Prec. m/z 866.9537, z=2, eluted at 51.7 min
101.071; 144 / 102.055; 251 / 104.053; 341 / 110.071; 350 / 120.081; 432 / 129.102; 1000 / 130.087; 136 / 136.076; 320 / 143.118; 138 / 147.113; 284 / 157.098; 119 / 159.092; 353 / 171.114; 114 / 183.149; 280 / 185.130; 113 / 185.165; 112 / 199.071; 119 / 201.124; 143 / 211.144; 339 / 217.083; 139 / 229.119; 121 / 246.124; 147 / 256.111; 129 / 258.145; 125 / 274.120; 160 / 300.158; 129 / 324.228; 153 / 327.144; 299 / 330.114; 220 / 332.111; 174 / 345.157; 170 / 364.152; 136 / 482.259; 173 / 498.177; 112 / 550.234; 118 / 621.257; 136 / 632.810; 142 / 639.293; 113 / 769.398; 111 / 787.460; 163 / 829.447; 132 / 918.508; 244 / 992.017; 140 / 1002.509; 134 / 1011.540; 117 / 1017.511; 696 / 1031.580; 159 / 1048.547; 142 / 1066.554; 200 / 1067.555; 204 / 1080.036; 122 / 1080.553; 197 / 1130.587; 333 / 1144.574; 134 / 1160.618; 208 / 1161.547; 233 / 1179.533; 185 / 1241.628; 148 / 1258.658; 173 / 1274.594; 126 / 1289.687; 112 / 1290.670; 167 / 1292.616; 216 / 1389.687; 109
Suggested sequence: GISWEELMNAAAIVTK
Posterior probability: 99%
Modifications: none
Formula: C77H125N19O24S
Error: +3.6 ppm
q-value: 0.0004
Species: Methanococcus maripaludis
Observed mass: 1731.893 Da
Interpreted peaks:
m/z 147.113: y1
m/z 787.460: y8
m/z 918.508: y9
m/z 1031.580: y10
m/z 1160.618: y11
m/z 1289.687: y12
m/z 171.114: b2
m/z 258.145: b3
m/z 129.102: y1-H2O
m/z 130.087: y1-NH3
m/z 829.447: y15-H2O++
m/z 143.118: a2
m/z 102.055: immonium E
m/z 104.053: immonium M
m/z 159.092: immonium W
Probable second peptide in the scan: WSAMQIGMSFITAYK/2 at m/z 867.42, with b2 274.120, b3 345.157, y4 482.259, y9 1017.511, y10 1130.587, y11 1258.658, y12 1389.687

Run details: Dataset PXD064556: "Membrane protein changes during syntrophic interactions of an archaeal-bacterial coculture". The study covers Nitratidesulfovibrio vulgaris str. Hildenborough and Methanococcus maripaludis S2. Sample details: treatment: monoculture; material: whole cells; medium: CCMA medium, anaerobic, 37 °C; time: stationary phase. The protease used was trypsin. Instrument = Orbitrap Exploris 480; fragmentation = HCD.